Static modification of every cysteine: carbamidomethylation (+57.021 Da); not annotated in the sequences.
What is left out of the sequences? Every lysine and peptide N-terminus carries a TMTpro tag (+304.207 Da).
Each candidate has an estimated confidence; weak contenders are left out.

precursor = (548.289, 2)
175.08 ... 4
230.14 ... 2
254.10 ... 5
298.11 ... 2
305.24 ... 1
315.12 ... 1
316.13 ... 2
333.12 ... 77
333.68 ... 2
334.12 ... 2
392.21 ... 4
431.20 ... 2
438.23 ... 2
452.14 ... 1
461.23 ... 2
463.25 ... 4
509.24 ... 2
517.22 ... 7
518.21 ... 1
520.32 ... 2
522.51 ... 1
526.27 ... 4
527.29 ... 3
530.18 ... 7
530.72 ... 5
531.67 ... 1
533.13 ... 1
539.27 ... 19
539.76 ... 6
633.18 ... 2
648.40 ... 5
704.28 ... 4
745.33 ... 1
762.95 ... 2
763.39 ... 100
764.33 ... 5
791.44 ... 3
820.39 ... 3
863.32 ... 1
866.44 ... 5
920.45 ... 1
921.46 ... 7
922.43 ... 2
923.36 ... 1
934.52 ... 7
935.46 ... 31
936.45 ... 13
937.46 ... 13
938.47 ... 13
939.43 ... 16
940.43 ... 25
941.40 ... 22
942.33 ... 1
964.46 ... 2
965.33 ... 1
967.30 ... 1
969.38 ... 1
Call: SAGQDGTR 0.99
Modifications: only the fixed ones | Chemical formula: C37[13C]7H75N13[15N]2O17 | Monoisotopic mass: 1094.5641 Da | Matched intensity: 51% | Backbone bonds with an ion: 7 of 7 | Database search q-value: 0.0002 | From protein: Alpha-glucosidase (KY5_2226, A0A291Q728) | Position in protein: 401-408 | Observed mass: 1094.563 Da | Residues whose order the peaks leave open: none
Peak annotations: 175.08 y1+, 333.12 y3+, 704.28 y7+, 392.21 b1+, 463.25 b2+, 520.32 b3+, 648.40 b4+, 763.39 b5+, 820.39 b6+, 921.46 b7+, 431.20 y4-NH3+, 539.27 p-H2O++, 764.33 b5+ iso1, 922.43 b7+ iso1

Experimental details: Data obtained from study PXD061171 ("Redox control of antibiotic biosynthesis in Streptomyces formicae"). The analysed material came from Streptomyces formicae. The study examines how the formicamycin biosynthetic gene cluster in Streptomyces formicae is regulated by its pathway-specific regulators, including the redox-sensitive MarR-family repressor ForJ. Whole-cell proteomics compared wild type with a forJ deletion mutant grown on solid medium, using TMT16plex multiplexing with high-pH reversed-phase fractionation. The sample: material: whole-cell biomass; medium: SFM agar; time: 5 days growth. Proteolysis was carried out with trypsin. The spectra come from Orbitrap Eclipse, and fragmentation was by CID. Fragment m/z values are accurate only to about 0.5.